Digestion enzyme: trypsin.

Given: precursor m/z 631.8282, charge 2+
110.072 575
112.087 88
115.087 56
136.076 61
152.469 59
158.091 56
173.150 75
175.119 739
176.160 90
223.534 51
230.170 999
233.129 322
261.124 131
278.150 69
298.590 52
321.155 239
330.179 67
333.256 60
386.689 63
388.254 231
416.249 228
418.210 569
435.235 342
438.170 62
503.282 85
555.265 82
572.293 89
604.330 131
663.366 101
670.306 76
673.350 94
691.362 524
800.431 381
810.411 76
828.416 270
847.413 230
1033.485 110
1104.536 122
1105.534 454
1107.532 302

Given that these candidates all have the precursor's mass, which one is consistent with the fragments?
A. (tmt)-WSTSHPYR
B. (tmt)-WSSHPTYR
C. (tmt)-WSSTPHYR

Option: A; peptide: (tmt)-WSTSHPYR. Matches among the b and y ions: 9 for A, 5 for B and 7 for C.

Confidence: confident
Identified fragments: 230.17 (whole tag); 175.12 (y1); 110.07 (imm H); 418.21 (y3-NH3); 691.36 (b4); 800.43 (a5); 435.24 (y3); 233.13 (internal PY-CO); 828.42 (b5); 321.16 (y2-NH3); 388.25 (a1); 847.41 (y7); 416.25 (b1); 604.33 (b3); 261.12 (internal PY); 663.37 (a4); 673.35 (b4-H2O); 572.29 (y4); 112.09 (imm R-NH3); 503.28 (b2); 555.27 (y4-NH3); 810.41 (b5-H2O); 136.08 (imm Y); 158.09 (y1-NH3)